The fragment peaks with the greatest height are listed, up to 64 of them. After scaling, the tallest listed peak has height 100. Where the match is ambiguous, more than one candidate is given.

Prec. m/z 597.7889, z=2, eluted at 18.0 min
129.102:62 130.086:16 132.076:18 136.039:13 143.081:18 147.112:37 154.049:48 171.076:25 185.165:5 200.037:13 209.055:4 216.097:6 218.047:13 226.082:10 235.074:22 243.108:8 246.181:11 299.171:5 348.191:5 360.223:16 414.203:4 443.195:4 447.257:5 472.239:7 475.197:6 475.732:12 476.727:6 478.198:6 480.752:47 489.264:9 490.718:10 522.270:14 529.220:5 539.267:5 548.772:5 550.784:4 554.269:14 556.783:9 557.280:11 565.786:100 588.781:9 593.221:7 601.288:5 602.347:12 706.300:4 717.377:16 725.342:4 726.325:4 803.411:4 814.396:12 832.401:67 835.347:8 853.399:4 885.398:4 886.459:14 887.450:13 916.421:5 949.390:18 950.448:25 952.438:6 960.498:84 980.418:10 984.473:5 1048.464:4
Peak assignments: y1-H2O at 129.10, y1-NH3 at 130.09, y1 at 147.11, b2-CH4SO at 171.08, b2 at 235.07, y2 at 246.18, b3-CH4SO at 299.17, y3 at 360.22, y4-NH3 at 472.24, b8²⁺ at 475.20, b4 at 478.20, y8²⁺ at 480.75, y4 at 489.26, y9-CH4SO²⁺ at 522.27, b5-CH4SO at 529.22, y9²⁺ at 554.27, precursor-CH4SO²⁺ at 565.79, precursor-H2O²⁺ at 588.78, b5 at 593.22, y5 at 602.35, b6 at 706.30, y6 at 717.38, y7-H2O at 814.40, y7 at 832.40, b7 at 835.35, b8 at 949.39, y8 at 960.50, b9 at 1048.46
Candidate: SM[Oxidation]KDDLENVK
Reliability: 99%
Elemental formula: C48H83N13O20S; Precursor error: +2.9 ppm; Share of listed intensity explained: 65%; Bonds covered: 9 of 9; Protein's organism: Homo sapiens; Residues the ladder does not order: none

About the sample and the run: Organism(s): Homo sapiens. Fragmentation was carried out by HCD.